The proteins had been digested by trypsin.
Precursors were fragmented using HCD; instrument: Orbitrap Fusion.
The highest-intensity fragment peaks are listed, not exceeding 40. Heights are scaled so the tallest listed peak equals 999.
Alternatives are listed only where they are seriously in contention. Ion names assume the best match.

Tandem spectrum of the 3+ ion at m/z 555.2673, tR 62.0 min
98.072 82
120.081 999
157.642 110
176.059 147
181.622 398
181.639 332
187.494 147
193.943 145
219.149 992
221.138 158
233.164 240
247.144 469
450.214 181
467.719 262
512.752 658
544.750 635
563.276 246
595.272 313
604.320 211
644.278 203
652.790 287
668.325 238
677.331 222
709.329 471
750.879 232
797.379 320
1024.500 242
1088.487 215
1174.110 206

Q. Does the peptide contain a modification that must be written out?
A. Yes. Reportable: oxidation on M14.

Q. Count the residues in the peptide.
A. Its length is 15 residues.

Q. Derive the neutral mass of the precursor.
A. 1662.780 Da, obtained as 3 × (m/z − 1.00728).

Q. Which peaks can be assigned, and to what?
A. 120.081 (immonium F), 219.149 (a2), 247.144 (b2), 450.214 (y4), 467.719 (y8^2), 512.752 (y10-64^2), 544.750 (y10^2), 563.276 (y11-64^2), 595.272 (y11^2), 604.320 (y6-64), 644.278 (y12-17^2), 652.790 (y12^2), 668.325 (y6), 677.331 (y13-64^2), 709.329 (y13^2), 1024.500 (y10-64), 1088.487 (y10)

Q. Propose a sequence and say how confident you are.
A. VFLDTPGHEAFGAM[Oxidation]R
Match probability: 0.99

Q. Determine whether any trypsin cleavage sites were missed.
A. There are none.